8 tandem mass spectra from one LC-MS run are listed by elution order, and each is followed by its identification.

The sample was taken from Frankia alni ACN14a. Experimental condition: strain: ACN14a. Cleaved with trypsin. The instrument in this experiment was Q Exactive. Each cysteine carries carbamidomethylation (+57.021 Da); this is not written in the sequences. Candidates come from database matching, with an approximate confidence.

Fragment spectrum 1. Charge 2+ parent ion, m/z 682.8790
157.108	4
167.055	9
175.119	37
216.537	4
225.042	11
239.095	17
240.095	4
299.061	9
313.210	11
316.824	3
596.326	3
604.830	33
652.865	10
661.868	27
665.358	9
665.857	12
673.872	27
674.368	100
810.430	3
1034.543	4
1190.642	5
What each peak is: 157.108 -> y1-H2O, 175.119 -> y1, 313.210 -> b2, 604.830 -> y11++, 673.872 -> precursor-H2O++, 674.368 -> precursor-NH3++, 810.430 -> y8, 1034.543 -> y10-H2O, 1190.642 -> b11
Putative IDs:
  RREIGHGALAER (90%)
Taxon: Frankia alni

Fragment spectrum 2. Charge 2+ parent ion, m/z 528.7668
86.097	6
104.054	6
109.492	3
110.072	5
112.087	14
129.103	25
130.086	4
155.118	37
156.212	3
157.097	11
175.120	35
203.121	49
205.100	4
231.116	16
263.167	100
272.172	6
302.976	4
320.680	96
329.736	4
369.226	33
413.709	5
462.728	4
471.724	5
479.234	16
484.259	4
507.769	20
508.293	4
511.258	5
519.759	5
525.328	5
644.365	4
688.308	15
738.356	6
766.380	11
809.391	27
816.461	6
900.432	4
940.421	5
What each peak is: 104.054 -> imm. M, 112.087 -> imm. R-NH3, 175.120 -> y1, 203.121 -> a2, 231.116 -> b2, 263.167 -> y4++, 272.172 -> y2, 320.680 -> y5++, 369.226 -> y3, 413.709 -> y7++, 479.234 -> y8++, 508.293 -> y4-NH3, 519.759 -> precursor-H2O++, 525.328 -> y4, 688.308 -> b6, 738.356 -> y6-NH3, 809.391 -> y7-NH3, 940.421 -> y8-NH3
Putative IDs:
  VMADDRPPR (99%)
Taxon: Frankia alni

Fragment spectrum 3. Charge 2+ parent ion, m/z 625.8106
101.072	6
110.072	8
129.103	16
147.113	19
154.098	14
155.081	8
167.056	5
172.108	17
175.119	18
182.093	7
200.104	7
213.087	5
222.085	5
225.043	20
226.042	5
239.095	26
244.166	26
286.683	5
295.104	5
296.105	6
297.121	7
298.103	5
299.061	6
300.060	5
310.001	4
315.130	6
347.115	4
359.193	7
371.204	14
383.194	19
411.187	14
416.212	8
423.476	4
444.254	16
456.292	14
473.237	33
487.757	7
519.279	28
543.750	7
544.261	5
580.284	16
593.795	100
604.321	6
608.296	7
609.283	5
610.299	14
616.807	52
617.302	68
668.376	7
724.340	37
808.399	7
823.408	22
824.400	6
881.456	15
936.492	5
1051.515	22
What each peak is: 101.072 -> a1, 110.072 -> imm. H, 129.103 -> y1-H2O, 147.113 -> y1, 155.081 -> internal-GP, 172.108 -> a2, 182.093 -> b2-H2O, 200.104 -> b2, 213.087 -> internal-PD, 297.121 -> b3-H2O, 298.103 -> b3-NH3, 315.130 -> b3, 359.193 -> y3, 411.187 -> b4-NH3, 416.212 -> y4, 473.237 -> y5, 543.750 -> b11-H2O++, 610.299 -> y6, 616.807 -> precursor-H2O++, 617.302 -> precursor-NH3++, 724.340 -> y7, 823.408 -> y8, 936.492 -> y9, 1051.515 -> y10
Putative IDs:
  QADLVNHGGPDK (99%)
Taxon: Frankia alni

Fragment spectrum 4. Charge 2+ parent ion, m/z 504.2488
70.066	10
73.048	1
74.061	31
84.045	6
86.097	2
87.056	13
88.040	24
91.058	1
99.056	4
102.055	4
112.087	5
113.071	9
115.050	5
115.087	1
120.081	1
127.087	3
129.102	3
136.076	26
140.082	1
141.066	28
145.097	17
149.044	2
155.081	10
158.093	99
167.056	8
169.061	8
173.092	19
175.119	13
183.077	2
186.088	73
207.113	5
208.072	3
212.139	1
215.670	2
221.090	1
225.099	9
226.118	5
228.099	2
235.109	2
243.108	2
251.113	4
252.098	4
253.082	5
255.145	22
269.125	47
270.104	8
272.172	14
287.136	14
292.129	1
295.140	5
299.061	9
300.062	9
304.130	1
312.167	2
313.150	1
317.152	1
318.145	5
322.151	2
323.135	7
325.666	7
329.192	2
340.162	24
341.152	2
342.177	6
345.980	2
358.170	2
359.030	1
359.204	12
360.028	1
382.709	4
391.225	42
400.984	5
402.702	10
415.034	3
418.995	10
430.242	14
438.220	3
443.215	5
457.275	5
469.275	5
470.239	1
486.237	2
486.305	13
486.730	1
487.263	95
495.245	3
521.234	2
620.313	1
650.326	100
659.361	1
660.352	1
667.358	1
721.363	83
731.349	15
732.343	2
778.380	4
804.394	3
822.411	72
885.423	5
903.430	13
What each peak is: 70.066 -> imm. P, 74.061 -> imm. T, 87.056 -> a1, 112.087 -> imm. R-NH3, 136.076 -> imm. Y, 145.097 -> internal-AT-CO, 155.081 -> internal-AT-H2O, 158.093 -> a2, 169.061 -> b2-NH3, 173.092 -> internal-AT, 175.119 -> y1, 186.088 -> b2, 207.113 -> internal-AY-CO, 221.090 -> internal-YG, 235.109 -> internal-AY, 255.145 -> y2-NH3, 269.125 -> b3-H2O, 272.172 -> y2, 287.136 -> b3, 292.129 -> internal-AYG, 313.150 -> internal-GASP, 317.152 -> y6-NH3++, 325.666 -> y6++, 340.162 -> b4-H2O, 342.177 -> y3-NH3, 358.170 -> b4, 359.204 -> y3, 402.702 -> y8-H2O++, 430.242 -> y4, 438.220 -> y9-H2O++, 470.239 -> y5-NH3, 487.263 -> y5, 495.245 -> precursor-H2O++, 521.234 -> b5, 650.326 -> y6, 721.363 -> y7, 804.394 -> y8-H2O, 822.411 -> y8
Putative IDs:
  NATAYGASPR (99%)
Taxon: Frankia alni

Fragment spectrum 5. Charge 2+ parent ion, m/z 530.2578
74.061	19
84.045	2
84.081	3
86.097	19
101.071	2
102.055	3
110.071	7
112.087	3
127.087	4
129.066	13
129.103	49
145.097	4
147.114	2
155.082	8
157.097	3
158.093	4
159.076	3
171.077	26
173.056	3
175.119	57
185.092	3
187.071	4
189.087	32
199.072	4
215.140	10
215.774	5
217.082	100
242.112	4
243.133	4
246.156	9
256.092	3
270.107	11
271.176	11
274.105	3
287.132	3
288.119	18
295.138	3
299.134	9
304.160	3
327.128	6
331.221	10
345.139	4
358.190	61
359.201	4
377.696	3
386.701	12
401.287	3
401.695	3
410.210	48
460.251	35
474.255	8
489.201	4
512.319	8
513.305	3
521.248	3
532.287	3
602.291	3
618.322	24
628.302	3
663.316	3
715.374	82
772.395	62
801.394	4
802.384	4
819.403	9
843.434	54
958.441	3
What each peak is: 74.061 -> a1, 84.045 -> imm. E-H2O, 101.071 -> internal-AG-CO, 102.055 -> imm. E, 112.087 -> imm. R-NH3, 127.087 -> internal-GP-CO, 129.066 -> internal-AG, 129.103 -> internal-GV-CO, 155.082 -> internal-GP, 157.097 -> internal-GV, 158.093 -> y1-NH3, 159.076 -> internal-SA, 175.119 -> y1, 185.092 -> internal-PS, 187.071 -> internal-DA, 189.087 -> a2, 199.072 -> b2-H2O, 217.082 -> b2, 242.112 -> internal-GPS, 270.107 -> b3-H2O, 287.132 -> y2-NH3, 288.119 -> b3, 304.160 -> y2, 327.128 -> b4-H2O, 345.139 -> b4, 358.190 -> y7++, 377.696 -> y8-H2O++, 386.701 -> y8++, 460.251 -> y4, 521.248 -> precursor-H2O++, 618.322 -> y6, 715.374 -> y7, 772.395 -> y8, 843.434 -> y9
Putative IDs:
  TDAGPSAGVER (99%)
Taxon: Frankia alni

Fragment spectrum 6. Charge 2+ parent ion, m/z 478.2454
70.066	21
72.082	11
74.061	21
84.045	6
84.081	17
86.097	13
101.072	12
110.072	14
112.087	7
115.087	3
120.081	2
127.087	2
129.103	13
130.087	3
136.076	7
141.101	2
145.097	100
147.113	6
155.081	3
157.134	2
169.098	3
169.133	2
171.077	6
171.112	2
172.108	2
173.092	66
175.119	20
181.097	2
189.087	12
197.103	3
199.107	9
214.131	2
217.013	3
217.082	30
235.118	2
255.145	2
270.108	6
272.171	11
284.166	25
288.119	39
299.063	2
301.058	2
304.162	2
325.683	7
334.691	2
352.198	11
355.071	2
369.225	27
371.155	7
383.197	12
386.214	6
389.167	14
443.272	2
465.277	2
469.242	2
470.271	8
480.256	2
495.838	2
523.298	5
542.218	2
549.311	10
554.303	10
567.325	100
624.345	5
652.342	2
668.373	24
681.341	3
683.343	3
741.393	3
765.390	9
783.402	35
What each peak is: 70.066 -> imm. P, 74.061 -> a1, 112.087 -> imm. R-NH3, 145.097 -> a2, 155.081 -> b2-H2O, 171.112 -> internal-TP-CO, 173.092 -> b2, 175.119 -> y1, 181.097 -> internal-TP-H2O, 189.087 -> internal-DT-CO, 199.107 -> internal-TP, 217.082 -> internal-DT, 255.145 -> y2-NH3, 270.108 -> b3-H2O, 272.171 -> y2, 284.166 -> y5++, 288.119 -> b3, 325.683 -> y6-H2O++, 334.691 -> y6++, 352.198 -> y3-NH3, 369.225 -> y3, 371.155 -> b4-H2O, 383.197 -> y7-H2O++, 389.167 -> b4, 469.242 -> precursor-H2O++, 470.271 -> y4, 549.311 -> y5-H2O, 567.325 -> y5, 668.373 -> y6, 765.390 -> y7-H2O, 783.402 -> y7
Putative IDs:
  TADTPTPPR (99%)
Taxon: Frankia alni

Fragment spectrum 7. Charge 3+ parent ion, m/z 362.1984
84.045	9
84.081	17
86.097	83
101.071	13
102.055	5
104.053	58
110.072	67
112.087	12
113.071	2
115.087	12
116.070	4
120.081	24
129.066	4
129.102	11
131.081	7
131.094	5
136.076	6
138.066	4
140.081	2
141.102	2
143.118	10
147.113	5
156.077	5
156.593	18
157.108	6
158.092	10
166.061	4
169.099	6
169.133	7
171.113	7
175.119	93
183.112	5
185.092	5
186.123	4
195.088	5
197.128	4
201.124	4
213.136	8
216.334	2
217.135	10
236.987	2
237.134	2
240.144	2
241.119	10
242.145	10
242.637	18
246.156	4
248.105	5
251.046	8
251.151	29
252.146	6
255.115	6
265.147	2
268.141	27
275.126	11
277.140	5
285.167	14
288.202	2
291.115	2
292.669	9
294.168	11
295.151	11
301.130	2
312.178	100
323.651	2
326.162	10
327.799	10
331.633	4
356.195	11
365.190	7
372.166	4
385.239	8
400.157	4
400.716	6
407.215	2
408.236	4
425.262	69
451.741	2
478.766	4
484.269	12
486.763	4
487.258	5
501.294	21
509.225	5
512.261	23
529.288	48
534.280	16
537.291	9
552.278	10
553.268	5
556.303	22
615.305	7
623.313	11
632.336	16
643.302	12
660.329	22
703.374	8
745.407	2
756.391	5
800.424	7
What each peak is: 84.045 -> imm. Q-NH3, 86.097 -> imm. L/I, 101.071 -> a1, 104.053 -> imm. M, 110.072 -> imm. H, 112.087 -> imm. R-NH3, 120.081 -> imm. F, 156.593 -> y2++, 157.108 -> y1-H2O, 158.092 -> y1-NH3, 175.119 -> y1, 213.136 -> y3++, 251.151 -> internal-IH, 265.147 -> b4++, 268.141 -> b2-NH3, 285.167 -> b2, 294.168 -> y2-H2O, 295.151 -> y2-NH3, 312.178 -> y2, 356.195 -> precursor-H2O+++, 365.190 -> b3-NH3, 400.716 -> y6++, 408.236 -> y3-NH3, 425.262 -> y3, 478.766 -> y7++, 501.294 -> a4, 512.261 -> b4-NH3, 529.288 -> b4, 556.303 -> y4, 632.336 -> a5, 643.302 -> b5-NH3, 660.329 -> b5, 703.374 -> y5, 756.391 -> b6-NH3, 800.424 -> y6
Putative IDs:
  QRPFMIHR (99%)
Taxon: Frankia alni

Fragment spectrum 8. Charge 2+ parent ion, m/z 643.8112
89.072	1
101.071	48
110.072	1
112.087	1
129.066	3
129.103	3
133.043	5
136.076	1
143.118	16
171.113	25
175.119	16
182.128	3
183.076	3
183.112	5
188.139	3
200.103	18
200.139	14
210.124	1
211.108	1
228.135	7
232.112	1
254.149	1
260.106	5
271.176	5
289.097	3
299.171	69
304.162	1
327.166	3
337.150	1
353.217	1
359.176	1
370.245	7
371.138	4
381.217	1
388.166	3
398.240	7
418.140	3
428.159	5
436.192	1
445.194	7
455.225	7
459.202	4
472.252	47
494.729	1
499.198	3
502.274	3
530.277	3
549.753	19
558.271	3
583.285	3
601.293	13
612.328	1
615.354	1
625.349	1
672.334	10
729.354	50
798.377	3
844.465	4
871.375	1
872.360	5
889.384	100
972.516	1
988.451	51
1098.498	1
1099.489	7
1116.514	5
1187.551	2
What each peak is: 101.071 -> imm. Q, 112.087 -> imm. R-NH3, 129.066 -> internal-GA, 133.043 -> imm. C(cam), 143.118 -> a2, 171.113 -> b2, 175.119 -> y1, 200.103 -> internal-AQ, 200.139 -> internal-QV-CO, 228.135 -> internal-QV, 232.112 -> internal-VC-CO, 260.106 -> internal-VC, 271.176 -> a3, 289.097 -> internal-CGA, 299.171 -> b3, 304.162 -> y2, 370.245 -> a4, 381.217 -> b4-NH3, 388.166 -> internal-QVC, 398.240 -> b4, 418.140 -> internal-CGAE, 436.192 -> y8-H2O++, 445.194 -> y8++, 455.225 -> y4-NH3, 459.202 -> internal-AQVC, 472.252 -> y4, 494.729 -> y9++, 530.277 -> a5, 549.753 -> y10-H2O++, 558.271 -> b5, 583.285 -> y5-H2O, 601.293 -> y5, 672.334 -> y6, 729.354 -> y7, 871.375 -> y8-H2O, 872.360 -> y8-NH3, 889.384 -> y8, 988.451 -> y9, 1098.498 -> y10-H2O, 1099.489 -> y10-NH3, 1116.514 -> y10, 1187.551 -> y11
Putative IDs:
  VAQVCGAEPAER (99%)
Taxon: Frankia alni